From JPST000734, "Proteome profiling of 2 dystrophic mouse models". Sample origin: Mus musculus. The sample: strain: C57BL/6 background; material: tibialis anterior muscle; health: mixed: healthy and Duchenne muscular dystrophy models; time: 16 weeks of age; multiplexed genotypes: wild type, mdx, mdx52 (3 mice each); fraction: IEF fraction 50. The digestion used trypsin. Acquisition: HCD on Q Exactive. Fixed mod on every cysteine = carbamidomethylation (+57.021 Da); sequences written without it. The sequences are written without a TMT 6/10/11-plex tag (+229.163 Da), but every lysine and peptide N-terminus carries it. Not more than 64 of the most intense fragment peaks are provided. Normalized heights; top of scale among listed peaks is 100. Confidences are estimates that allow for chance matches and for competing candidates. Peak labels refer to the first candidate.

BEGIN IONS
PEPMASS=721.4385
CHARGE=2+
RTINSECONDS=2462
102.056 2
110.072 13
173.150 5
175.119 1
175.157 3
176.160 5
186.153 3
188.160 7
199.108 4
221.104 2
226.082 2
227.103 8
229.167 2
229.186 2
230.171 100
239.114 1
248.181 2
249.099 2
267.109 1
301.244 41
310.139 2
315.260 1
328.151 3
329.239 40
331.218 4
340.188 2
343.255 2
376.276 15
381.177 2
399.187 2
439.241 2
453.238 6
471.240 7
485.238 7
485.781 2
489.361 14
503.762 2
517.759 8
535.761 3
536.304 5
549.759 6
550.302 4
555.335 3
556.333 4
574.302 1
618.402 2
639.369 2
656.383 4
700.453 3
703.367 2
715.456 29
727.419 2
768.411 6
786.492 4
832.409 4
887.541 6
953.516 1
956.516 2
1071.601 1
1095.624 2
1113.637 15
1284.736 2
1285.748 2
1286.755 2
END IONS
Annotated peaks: 376.276: y1, 489.361: y2, 618.402: y3, 715.456: y4, 786.492: y5, 887.541: y6, 1113.637: y8, 329.239: b1, 555.335: b3, 656.383: b4, 727.419: b5, 953.516: b7, 1095.624: y8-H2O, 301.244: a1, 199.108: int(PE-CO), 227.103: int(PE), 310.139: int(PET-H2O), 328.151: int(PET), 340.188: int(PEL), 399.187: int(PETA), 102.056: imm E, 230.171: cleaved tag
Putative peptide: VPETAPELK 99%
Molecular formula: C60[13C]8H114N12[15N]2O19
Intensity explained: 68%
Cleavages seen: 7 of 8
Organism: Mus musculus
Stretches of unproven order: P2-E3